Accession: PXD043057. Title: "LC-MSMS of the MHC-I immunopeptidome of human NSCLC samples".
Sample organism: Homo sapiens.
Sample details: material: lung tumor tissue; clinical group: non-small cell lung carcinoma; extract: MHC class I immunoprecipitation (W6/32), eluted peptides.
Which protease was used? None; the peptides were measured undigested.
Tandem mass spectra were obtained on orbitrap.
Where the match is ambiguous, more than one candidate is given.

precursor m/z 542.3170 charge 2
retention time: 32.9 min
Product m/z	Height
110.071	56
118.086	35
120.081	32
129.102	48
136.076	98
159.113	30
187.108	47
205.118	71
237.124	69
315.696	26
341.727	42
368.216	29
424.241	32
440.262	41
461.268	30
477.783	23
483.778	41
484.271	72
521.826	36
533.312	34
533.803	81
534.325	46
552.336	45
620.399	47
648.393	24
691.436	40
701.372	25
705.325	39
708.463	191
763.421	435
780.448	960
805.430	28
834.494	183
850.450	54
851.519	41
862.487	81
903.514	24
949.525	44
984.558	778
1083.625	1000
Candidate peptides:
#1 [-17.0265]-QRRKLDVSV (99%)
Formula: C46H82N16O14 | Monoisotopic mass: 1082.6196 Da | Precursor error: -0.2 ppm | Explained intensity: 60% | Bonds covered: 5 of 8 | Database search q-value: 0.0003 | Protein match: Extended synaptotagmin-1 (ESYT1, Q9BSJ8) | Location: 1051-1059 | Species: Homo sapiens | Measured neutral mass: 1082.619 Da
Peak labels: 1083.625 (prec), 780.448 (b_6), 763.421 (b_6-NH3), 533.803 (prec-NH3++), 862.487 (b_7-NH3), 205.118 (y_2), 187.108 (y_2-H2O), 534.325 (b_4-H2O), 552.336 (b_4), 949.525 (b_8-NH3), 440.262 (b_7++), 483.778 (b_8++), 118.086 (y_1), 533.312 (prec-H2O++), 424.241 (b_3), 648.393 (b_5-NH3)